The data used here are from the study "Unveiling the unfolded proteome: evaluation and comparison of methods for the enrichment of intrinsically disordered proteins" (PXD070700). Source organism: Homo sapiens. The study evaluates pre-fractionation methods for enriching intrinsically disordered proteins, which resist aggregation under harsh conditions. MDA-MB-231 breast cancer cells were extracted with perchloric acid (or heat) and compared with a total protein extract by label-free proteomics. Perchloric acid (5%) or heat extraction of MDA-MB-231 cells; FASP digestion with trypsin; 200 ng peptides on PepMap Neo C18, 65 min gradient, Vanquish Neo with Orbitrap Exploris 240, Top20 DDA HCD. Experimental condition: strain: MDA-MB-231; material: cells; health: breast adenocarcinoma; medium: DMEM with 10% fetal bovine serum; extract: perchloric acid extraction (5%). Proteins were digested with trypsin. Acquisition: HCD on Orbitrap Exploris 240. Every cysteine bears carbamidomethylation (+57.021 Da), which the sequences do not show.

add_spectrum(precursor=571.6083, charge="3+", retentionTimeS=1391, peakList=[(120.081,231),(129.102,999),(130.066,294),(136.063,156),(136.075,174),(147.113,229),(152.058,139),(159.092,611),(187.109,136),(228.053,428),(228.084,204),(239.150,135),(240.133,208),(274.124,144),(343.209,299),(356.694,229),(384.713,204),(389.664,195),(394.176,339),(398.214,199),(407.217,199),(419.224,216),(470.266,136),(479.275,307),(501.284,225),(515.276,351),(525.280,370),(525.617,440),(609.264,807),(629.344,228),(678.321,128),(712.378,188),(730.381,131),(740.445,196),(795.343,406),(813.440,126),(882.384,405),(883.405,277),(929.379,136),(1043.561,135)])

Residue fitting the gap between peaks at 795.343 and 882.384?
The spacing of 87.041 matches serine (S), whose residue mass is 87.032.

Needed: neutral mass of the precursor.
The neutral mass is 1711.803 Da, from (m/z − 1.00728) × 3.

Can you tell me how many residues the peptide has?
Number of residues: 14.

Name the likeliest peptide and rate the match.
1) KCIVQTTSWSQCSK (confidence 0.99)

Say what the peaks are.
mz,ion
147.11,y1
394.18,y3
609.26,y5
795.34,y6
882.38,y7
501.28,b4
629.34,b5
730.38,b6
129.10,y1-H2O
389.66,y6-NH3(2+)
136.06,b2-H2O(2+)
712.38,b6-H2O
356.69,b6-H2O(2+)
813.44,b7-H2O
407.22,b7-H2O(2+)
159.09,immonium W

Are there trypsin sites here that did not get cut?
1 missed: after K1.

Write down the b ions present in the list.
b4, b5 and b6.